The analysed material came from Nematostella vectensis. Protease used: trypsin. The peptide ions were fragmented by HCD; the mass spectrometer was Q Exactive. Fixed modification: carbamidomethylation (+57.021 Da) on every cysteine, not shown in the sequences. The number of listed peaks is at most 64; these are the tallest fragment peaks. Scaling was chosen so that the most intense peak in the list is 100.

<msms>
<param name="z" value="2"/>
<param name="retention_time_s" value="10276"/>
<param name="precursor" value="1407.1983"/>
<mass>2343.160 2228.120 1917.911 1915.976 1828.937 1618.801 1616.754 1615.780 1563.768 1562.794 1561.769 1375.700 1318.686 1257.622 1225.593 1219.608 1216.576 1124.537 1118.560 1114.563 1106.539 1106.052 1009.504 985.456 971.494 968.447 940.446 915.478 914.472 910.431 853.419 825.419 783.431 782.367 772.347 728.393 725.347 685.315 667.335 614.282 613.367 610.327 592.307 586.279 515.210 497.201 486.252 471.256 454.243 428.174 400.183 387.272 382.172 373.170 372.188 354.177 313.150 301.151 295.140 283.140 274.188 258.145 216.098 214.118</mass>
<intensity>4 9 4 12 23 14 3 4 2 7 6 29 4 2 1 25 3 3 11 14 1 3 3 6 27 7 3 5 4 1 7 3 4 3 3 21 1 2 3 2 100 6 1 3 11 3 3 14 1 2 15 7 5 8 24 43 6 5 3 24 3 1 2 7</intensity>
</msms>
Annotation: 274.188 y2+, 387.272 y3+, 613.367 y5+, 728.393 y6+, 914.472 y7+, 971.494 y8+, 1118.560 y9+, 1219.608 y10+, 1318.686 y11+, 1375.700 y12+, 1561.769 y13+, 1618.801 y14+, 1828.937 y16+, 1915.976 y17+, 2228.120 y20+, 1114.563 y20++, 214.118 b2+, 301.151 b3+, 372.188 b4+, 471.256 b5+, 586.279 b6+, 985.456 b10+, 1106.052 y20-NH3++, 283.140 b3-H2O+, 354.177 b4-H2O+, 216.098 internal SQ, 258.145 internal SAV, 295.140 internal PSQ-H2O, 313.150 internal PSQ, 373.170 internal SAVD, 400.183 internal PSQS, 454.243 internal PLGW, 915.478 y7+ M+1
First choice: [+43.0058]-GISAVDPSQSPLGWGVTFGWDPELVR
Match probability: 0.90
Other contenders: -
Mods: carbamylation on the N-terminus; Molecular formula: C128H189N33O39; Backbone bonds with an ion: 19 of 25; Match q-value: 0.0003; Precursor neutral mass: 2812.382 Da